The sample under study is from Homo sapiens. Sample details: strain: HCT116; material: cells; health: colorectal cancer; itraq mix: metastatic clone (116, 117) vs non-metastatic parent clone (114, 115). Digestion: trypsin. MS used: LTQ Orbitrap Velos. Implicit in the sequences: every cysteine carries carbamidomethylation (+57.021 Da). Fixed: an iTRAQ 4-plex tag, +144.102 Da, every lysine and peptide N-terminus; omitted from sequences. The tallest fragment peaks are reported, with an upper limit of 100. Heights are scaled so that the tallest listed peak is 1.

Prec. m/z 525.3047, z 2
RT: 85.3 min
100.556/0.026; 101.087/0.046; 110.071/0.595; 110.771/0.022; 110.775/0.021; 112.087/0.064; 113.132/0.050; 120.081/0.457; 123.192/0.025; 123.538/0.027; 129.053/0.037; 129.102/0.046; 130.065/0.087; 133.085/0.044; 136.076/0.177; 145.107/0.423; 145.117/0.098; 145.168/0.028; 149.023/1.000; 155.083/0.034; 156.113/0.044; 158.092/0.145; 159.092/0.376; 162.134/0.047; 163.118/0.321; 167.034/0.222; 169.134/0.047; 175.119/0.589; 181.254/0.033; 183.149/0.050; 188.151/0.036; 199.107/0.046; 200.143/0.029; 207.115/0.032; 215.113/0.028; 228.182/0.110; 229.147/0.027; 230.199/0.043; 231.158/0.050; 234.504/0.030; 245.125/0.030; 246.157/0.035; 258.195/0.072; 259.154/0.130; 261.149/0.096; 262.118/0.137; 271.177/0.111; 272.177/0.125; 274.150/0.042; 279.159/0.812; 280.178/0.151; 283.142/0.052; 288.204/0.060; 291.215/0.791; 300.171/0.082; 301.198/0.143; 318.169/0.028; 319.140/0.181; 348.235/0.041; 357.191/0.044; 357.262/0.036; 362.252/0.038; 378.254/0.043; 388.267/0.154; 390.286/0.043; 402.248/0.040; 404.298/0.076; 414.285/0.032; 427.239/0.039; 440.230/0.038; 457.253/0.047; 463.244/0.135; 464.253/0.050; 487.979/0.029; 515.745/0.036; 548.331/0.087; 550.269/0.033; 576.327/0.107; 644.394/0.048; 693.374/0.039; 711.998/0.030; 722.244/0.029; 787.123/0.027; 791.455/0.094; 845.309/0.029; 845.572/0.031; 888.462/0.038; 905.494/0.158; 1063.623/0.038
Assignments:
mz,ion
175.119,y1 +R
288.204,y2 +L
644.394,y5 +GIW
791.455,y6 +F
259.154,b1 +N
463.244,b3 +FG
576.327,b4 +I
158.092,y1-NH3
271.177,y2-NH3
457.253,y3-NH3
231.158,a1
548.331,a4
357.191,GIW internal
112.087,imm(R-NH3)
120.081,imm(F)
159.092,imm(W)
Leading candidate: NFGIWLR
Confidence in the match: 0.95
Lower-ranked matches: -
Mods: only the fixed ones
Precursor error: +0.8 ppm
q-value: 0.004
Source protein: Large ribosomal subunit protein eL20 (RPL18A, Q02543)
Taxon: Homo sapiens